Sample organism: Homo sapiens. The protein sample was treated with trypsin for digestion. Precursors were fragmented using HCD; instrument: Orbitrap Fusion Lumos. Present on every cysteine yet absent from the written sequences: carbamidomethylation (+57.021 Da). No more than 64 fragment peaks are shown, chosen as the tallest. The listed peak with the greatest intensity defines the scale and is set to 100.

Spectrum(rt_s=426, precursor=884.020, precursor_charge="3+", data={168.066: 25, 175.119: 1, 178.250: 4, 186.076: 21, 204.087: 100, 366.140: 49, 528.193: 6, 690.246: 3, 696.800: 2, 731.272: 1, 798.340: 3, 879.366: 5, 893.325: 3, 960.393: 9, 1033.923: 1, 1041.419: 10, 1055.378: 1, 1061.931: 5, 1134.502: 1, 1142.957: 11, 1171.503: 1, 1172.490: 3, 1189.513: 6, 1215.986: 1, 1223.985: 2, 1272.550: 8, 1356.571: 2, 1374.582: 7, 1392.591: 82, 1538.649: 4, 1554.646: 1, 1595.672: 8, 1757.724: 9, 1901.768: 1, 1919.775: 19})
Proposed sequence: unidentified
Measured neutral mass: 2649.038 Da